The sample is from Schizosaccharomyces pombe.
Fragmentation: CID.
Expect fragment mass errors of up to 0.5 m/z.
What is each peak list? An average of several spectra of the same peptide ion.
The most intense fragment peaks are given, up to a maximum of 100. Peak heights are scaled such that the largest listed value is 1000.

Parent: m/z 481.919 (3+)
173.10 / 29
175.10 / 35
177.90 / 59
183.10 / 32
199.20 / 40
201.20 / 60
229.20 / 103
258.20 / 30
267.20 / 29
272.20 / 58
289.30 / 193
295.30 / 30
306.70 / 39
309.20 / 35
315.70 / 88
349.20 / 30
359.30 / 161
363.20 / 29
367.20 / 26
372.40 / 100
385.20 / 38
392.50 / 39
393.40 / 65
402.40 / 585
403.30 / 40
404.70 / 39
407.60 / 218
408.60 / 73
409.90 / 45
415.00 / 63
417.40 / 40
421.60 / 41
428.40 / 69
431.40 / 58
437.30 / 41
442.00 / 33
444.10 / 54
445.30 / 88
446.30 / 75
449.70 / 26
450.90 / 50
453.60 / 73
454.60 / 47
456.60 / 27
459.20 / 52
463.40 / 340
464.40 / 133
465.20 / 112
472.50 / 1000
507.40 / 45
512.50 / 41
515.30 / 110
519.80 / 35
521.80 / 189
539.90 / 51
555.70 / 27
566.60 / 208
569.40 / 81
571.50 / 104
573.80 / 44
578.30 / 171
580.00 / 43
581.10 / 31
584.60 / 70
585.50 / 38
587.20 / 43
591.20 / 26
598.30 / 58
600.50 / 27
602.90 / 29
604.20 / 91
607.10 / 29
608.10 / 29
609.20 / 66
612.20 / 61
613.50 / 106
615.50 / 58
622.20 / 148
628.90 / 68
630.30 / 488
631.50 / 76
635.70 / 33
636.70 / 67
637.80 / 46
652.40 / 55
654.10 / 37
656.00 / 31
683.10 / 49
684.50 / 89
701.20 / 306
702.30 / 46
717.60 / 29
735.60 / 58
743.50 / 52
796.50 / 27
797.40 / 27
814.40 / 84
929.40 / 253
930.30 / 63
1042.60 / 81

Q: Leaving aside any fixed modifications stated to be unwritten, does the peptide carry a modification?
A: No, none to report.

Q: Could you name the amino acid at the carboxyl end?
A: Arginine (R).

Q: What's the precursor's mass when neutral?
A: Take the m/z, subtract 1.00728, multiply what remains by 3, and you get 1442.735 Da.

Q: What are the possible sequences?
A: SLANDEAIDLLNR [99%]

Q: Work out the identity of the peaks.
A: {"175.10": "y1", "289.30": "y2", "402.40": "y3", "515.30": "y4", "743.50": "y6", "372.40": "y6^2", "472.50": "y8^2", "622.20": "y11^2", "201.20": "b2", "701.20": "b7", "929.40": "b9", "1042.60": "b10", "521.80": "b10^2", "463.40": "y8-H2O^2", "183.10": "b2-H2O", "569.40": "b11-H2O^2", "173.10": "a2", "315.70": "b6^2 or y5^2", "407.60": "b8^2 or y7^2", "630.30": "y5 or b6", "814.40": "b8 or y7", "403.30": "y3 isotope", "702.30": "b7 isotope", "930.30": "b9 isotope"}

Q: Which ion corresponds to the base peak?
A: m/z 472.50 is identified as y8^2, representing the last 8 residues (EAIDLLNR), charge 2+.

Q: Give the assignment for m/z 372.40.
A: At m/z 372.40 the ion is y6^2, which denotes the last 6 residues (IDLLNR), charge 2+.

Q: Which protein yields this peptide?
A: Casein kinase II subunit alpha (cka1, P40231), residues 295 to 307.